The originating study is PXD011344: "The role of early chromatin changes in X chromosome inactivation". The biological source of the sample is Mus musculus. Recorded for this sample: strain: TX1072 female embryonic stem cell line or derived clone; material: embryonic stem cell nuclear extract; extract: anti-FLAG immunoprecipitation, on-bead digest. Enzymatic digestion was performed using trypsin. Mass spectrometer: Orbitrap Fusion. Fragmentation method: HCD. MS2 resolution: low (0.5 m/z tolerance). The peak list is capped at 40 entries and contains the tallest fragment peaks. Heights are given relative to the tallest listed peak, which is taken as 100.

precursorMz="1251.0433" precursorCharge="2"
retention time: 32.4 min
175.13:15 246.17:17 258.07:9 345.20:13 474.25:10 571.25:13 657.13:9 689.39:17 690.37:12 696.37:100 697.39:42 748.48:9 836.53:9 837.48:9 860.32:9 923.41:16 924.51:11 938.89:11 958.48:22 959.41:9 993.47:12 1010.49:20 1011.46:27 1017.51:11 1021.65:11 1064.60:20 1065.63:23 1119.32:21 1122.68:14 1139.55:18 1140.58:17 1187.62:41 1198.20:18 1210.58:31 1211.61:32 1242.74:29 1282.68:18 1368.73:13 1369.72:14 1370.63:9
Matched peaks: y1 +R at 175.13 | y2 +A at 246.17 | y4 +EV at 474.25 | y6 +SQ at 689.39 | y7 +F at 836.53 | y8 +S at 923.41 | y9 +S at 1010.49 | y10 +E at 1139.55 | y11 +A at 1210.58 | y13 +SA at 1368.73 | b3 +AAD at 258.07 | b9 at 860.32 | y9-NH3 at 993.47 | b7-NH3 at 657.13 | y3 or b4 at 345.20 | y8 iso1 at 924.51
Sequence: AADSQNSGEGNTSAAESSFSQEVAR at M+1
Probability: 0.80
Other possibilities: AADSQNSGEGNTSAAESSFSQ(deam)EVAR, 0.05; something else, 0.15
Protein match: Nucleoprotein TPR (Tpr, F6ZDS4)
Neutral mass: 2500.072 Da (M+1 peak)